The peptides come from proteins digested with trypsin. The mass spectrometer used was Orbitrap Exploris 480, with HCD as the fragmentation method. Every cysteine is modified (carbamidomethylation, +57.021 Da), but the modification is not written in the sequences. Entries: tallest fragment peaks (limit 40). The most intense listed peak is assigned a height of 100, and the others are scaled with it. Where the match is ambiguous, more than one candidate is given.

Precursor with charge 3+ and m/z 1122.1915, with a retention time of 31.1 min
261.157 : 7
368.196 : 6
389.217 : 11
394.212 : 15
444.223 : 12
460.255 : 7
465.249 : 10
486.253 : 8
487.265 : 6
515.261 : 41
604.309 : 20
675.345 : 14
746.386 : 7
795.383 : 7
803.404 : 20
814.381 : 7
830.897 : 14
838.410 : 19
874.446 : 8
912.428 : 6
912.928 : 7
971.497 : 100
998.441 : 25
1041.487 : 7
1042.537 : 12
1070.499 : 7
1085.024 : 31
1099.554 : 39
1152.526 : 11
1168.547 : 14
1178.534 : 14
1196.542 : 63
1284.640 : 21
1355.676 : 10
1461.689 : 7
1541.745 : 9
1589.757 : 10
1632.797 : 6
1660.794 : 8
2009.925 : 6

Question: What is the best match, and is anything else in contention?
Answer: RTGEAPPECPTPPAQAYGEAGQGAPAGAAGSAGAGGK (prob. 99%)

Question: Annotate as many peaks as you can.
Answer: {"261.157": "y3", "368.196": "int PAQA", "389.217": "y5", "394.212": "int PPAQ", "444.223": "b4", "460.255": "y6", "465.249": "int PPAQA", "486.253": "y13^2", "487.265": "a5", "515.261": "b5", "604.309": "y8", "675.345": "y9", "746.386": "y10", "795.383": "b15^2", "803.404": "y11", "830.897": "b16^2", "838.410": "b8", "874.446": "y12", "912.428": "b17^2", "912.928": "b17^2 iso1", "971.497": "y13", "998.441": "b9", "1042.537": "y14", "1085.024": "y26^2", "1099.554": "y15", "1168.547": "a11", "1178.534": "b11-18", "1196.542": "b11", "1284.640": "y17", "1355.676": "y18", "1461.689": "b14", "1541.745": "y20", "1589.757": "b15", "1632.797": "a16", "1660.794": "b16", "2009.925": "b19"}

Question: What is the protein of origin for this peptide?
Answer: ATP-dependent helicase brm (LOC113492515, A0A7E5VBY5), residues 364 to 400.

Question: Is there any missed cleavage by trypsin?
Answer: 1 altogether: after R1.

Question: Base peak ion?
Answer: The signal at m/z 971.497 corresponds to y13, namely the last 13 residues (PAGAAGSAGAGGK), charge 1+.

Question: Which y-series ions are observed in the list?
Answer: y3, y5, y6, y8, y9, y10, y11, y12, y13, y14, y15, y17, y18, y20 and y26.